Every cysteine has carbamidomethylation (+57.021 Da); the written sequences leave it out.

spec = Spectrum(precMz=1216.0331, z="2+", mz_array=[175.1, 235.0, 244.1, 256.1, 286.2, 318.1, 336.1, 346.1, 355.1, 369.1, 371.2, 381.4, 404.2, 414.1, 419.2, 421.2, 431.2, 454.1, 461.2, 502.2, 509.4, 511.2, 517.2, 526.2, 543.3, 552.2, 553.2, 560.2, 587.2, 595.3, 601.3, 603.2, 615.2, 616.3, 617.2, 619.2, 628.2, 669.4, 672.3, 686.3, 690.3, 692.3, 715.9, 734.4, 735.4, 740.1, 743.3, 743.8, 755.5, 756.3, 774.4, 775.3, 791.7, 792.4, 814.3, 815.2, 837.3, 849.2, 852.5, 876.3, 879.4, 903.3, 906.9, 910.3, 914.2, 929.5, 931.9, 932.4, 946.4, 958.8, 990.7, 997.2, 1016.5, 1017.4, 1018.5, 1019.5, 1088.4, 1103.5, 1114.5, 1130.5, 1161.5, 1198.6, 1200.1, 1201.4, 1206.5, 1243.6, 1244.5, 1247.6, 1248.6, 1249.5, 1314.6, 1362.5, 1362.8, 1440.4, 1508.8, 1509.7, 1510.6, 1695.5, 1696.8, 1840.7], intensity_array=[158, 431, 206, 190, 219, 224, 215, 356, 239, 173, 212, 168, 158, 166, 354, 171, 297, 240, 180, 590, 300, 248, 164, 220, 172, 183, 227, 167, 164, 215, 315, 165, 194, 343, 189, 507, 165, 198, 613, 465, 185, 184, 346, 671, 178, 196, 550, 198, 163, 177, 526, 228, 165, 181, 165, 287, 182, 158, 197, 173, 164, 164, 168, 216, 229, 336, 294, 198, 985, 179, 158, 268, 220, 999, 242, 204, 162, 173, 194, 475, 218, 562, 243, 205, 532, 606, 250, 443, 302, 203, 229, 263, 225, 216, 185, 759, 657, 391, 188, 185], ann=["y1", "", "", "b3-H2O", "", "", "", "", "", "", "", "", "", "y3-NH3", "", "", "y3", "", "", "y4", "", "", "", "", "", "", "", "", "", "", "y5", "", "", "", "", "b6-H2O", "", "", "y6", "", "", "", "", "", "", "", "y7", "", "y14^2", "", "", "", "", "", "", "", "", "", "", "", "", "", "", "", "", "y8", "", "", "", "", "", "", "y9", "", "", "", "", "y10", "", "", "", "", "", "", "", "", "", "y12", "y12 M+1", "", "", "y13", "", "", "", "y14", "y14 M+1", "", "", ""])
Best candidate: GTDTM(ox)DVWFDSGSSWAAVAQQR (confident, 99%)
Calculated monoisotopic mass: 2430.0546 Da | Error: -1.2 ppm | Intensity explained: 24% | Backbone bonds with an ion: 12 of 21 | Protein: Isoleucine--tRNA ligase (ileS, Q10YK7) | Taxon: Trichodesmium erythraeum | Order taken from the database: G1-W8, S11-G12

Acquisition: Sample organism: Trichodesmium erythraeum IMS101. Trichodesmium erythraeum IMS101 was grown under replete, iron-limited, phosphorus-limited and Fe/P co-limited conditions. Cell lines had been selected under 380 or 750 ppm CO2 for about 7 years. The study compares label-free proteomes across nutrient and CO2 treatments with three biological replicates each. Sample details: strain: IMS101. Proteolysis: trypsin. MS used: Orbitrap Fusion. The fragment scans are low resolution (about ±0.5 m/z).